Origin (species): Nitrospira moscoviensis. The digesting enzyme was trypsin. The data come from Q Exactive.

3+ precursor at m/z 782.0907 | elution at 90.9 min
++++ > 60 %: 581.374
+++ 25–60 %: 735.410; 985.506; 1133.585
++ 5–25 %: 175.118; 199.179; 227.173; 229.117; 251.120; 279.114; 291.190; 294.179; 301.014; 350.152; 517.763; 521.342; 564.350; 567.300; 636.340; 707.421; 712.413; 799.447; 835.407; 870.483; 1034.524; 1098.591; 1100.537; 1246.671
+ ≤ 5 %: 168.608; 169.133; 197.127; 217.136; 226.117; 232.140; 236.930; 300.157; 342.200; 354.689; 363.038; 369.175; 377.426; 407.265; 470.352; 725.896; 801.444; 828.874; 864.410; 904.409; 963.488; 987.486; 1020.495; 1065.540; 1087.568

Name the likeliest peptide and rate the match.
1) GITNLHVPSDVIIDASMPPVIR (confident, 99%)

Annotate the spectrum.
{"y1": 175.12, "y5": 581.37, "y5²⁺": 291.19, "y6": 712.41, "y7": 799.45, "y8": 870.48, "y9": 985.51, "y10": 1098.59, "y20²⁺": 1087.57, "b6": 636.34, "b7": 735.41, "b10": 1034.52, "b10²⁺": 517.76, "b11": 1133.59, "b11²⁺": 567.30, "b12": 1246.67, "y5-NH3": 564.35, "b4-NH3": 369.18, "internal-VP-CO": 169.13, "internal-VP": 197.13, "internal-II-CO": 199.18, "internal-II": 227.17, "internal-ID": 229.12, "internal-PPV": 294.18, "internal-IID": 342.20, "internal-PPVI": 407.27}

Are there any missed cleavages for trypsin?
Count: 0.